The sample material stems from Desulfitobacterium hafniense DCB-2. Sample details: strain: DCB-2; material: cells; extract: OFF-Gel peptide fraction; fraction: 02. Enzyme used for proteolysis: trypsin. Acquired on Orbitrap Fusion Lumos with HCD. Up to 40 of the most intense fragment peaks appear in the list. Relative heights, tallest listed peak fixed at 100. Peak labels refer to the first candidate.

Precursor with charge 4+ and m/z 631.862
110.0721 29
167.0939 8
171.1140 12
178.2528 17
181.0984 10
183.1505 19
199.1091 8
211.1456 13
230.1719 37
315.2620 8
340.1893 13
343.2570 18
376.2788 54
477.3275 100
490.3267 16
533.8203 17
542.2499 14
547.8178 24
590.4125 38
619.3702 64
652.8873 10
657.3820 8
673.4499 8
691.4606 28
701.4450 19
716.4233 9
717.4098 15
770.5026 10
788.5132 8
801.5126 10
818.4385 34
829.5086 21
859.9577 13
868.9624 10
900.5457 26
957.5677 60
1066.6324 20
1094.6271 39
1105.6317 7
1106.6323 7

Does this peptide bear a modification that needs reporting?
Yes, modified as follows: a TMT 6/10/11-plex tag on the N-terminus and a TMT 6/10/11-plex tag on K19.

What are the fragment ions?
Imm-H 110.0721, int(TP-CO) 171.1140, int(TP-H2O) 181.0984, int(PI-CO) 183.1505, int(TP) 199.1091, int(PI) 211.1456, tag ion 230.1719, a1 315.2620, int(EPI) 340.1893, b1 343.2570, y1 376.2788, y2 477.3275, b2 490.3267, int(PLESD) 542.2499, b8++ 547.8178, y3 590.4125, b3 619.3702, b10++ 652.8873, y4-H2O 673.4499, y4 691.4606, b4 716.4233, b11++ 717.4098, y5-H2O 770.5026, y5 788.5132, a5 801.5126, b13++ 818.4385, b5 829.5086, b14-H2O++ 859.9577, b14++ 868.9624, b6 900.5457, b7 957.5677, a8 1066.6324, b8 1094.6271

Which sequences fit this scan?
- [TMT6plex]-LFEPIAGHPLESDTPTLTK[TMT6plex] (99%)

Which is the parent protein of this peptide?
Iron-sulfur cluster binding protein (Dhaf_3260, B8G1M6), residues 167 to 185.